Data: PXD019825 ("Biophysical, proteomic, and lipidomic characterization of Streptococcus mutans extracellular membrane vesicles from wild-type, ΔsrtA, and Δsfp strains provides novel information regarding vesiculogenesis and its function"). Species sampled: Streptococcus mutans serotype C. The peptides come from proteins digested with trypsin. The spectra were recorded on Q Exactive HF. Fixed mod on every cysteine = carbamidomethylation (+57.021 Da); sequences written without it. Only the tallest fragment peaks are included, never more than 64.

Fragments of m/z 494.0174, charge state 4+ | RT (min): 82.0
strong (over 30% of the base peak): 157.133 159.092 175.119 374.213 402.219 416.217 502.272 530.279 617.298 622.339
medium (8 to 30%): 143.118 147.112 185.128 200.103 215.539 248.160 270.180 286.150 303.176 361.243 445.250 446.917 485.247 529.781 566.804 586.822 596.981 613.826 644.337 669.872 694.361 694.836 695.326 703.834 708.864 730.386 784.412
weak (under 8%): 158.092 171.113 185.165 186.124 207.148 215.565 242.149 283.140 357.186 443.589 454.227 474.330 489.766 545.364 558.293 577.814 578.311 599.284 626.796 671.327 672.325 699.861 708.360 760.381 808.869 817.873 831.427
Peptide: AIGLVIPELNGKLDGAAQR + a calcium ion in place of two protons (+37.947 Da) (site open) [0.90]
Observed mass: 1972.040 Da
Peak assignments: 143.118 -> int(IG-CO), 157.133 -> a2, 158.092 -> y1-NH3, 171.113 -> int(IG), 175.119 -> y1, 185.128 -> b2, 186.124 -> int(GK), 200.103 -> int(AQ), 242.149 -> b3, 270.180 -> int(GLV), 286.150 -> y2-NH3, 303.176 -> y2, 357.186 -> y3-NH3, 374.213 -> y3, 445.250 -> y4, 485.247 -> y5-NH3, 502.272 -> y5, 596.981 -> y17^3, 599.284 -> y6-H2O, 613.826 -> b12-NH3^2, 617.298 -> y6, 622.339 -> b12^2, 669.872 -> b13-H2O^2, 694.836 -> y13-H2O^2, 695.326 -> y13-NH3^2, 703.834 -> y13^2, 730.386 -> y7, 760.381 -> y14^2, 831.427 -> b8